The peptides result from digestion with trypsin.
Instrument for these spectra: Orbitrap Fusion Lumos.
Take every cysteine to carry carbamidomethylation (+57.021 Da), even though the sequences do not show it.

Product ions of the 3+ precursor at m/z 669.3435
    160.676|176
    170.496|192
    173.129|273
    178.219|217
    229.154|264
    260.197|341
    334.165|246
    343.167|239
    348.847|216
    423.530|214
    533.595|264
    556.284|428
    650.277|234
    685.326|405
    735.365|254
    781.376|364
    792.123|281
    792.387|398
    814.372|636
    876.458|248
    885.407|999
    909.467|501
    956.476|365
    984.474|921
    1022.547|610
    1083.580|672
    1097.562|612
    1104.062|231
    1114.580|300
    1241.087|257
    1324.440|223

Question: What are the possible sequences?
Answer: RDGNLEEAVLKNEDYIK, probability 99%

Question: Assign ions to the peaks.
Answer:
260.197 → y2
334.165 → y5^2
781.376 → y6
909.467 → y7
1022.547 → y8
556.284 → b5
685.326 → b6
343.167 → b6^2
814.372 → b7
885.407 → b8
984.474 → b9
1097.562 → b10
792.387 → b14^2
956.476 → a9

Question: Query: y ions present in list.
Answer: y2, y5, y6, y7 and y8.

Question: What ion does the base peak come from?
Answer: What appears at m/z 885.407 is b8, namely the first 8 residues (RDGNLEEA), charge 1+.